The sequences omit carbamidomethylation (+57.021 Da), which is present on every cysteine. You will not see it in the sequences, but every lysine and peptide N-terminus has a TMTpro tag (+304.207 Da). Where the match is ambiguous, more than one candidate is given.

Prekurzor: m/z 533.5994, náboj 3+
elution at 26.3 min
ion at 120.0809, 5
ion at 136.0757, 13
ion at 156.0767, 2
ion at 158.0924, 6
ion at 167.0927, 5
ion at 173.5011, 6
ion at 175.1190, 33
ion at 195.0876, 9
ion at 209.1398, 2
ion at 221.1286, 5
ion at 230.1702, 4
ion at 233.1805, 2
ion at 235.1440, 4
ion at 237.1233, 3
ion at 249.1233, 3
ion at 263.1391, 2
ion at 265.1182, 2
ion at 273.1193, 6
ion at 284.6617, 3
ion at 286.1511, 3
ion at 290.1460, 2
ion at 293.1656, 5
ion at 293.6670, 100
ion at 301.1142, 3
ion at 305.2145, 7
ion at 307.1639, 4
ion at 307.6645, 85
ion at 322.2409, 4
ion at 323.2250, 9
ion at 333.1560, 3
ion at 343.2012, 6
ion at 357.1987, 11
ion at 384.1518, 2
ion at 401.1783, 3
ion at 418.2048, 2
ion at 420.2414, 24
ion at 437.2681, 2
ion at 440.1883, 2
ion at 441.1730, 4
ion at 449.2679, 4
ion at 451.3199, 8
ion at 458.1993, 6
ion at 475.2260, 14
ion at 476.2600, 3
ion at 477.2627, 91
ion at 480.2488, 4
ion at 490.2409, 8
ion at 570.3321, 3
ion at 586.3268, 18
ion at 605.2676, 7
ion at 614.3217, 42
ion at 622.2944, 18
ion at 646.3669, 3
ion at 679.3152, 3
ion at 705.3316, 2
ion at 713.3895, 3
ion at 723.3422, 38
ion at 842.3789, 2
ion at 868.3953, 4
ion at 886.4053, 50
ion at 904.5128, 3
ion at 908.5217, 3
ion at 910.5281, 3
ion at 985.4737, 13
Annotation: y1 175.12; y2 290.15; y3 418.20; y4 475.23; y5 622.29; y6 723.34; y7 886.41; y8 985.47; b1 420.24; b2 477.26; b3 614.32; b3^2+ 307.66; b4 713.39; b4^2+ 357.20; y1-NH3 158.09; y2-NH3 273.12; y3-NH3 401.18; y4-NH3 458.20; y5-NH3 605.27; y6-H2O 705.33; y7-H2O 868.40; b6-H2O^2+ 480.25; a2 449.27; a3 586.33; internal-GH-CO 167.09; internal-GH 195.09; internal-TF-CO 221.13; internal-VY-CO 235.14; internal-YT-CO 237.12; internal-TF 249.12; internal-VY 263.14; internal-YT 265.12; internal-GQD 301.11; internal-FGQ 333.16; imm(F) 120.08; imm(Y) 136.08; intact tag 305.21
Potential peptides:
  DGHVYTFGQDR, 0.99
Chemical formula: C64[13C]7H104N18[15N]2O22 | Theoretical neutral mass: 1597.7810 Da | Precursor mass error: -2.9 ppm | Share of listed intensity explained: 73% | Bonds covered: 10 of 10 | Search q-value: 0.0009 | Protein match: HECT and RLD domain containing E3 ubiquitin protein ligase family member 1 (Herc1, A0A0G2JTT6) | Residues: 4265-4275 | Observed mass: 1597.776 Da

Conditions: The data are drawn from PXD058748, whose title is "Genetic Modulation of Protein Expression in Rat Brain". The sample derives from Rattus norvegicus. Experimental condition: material: whole brain. The proteins underwent trypsin digestion. Recorded with HCD fragmentation (instrument: Orbitrap Fusion).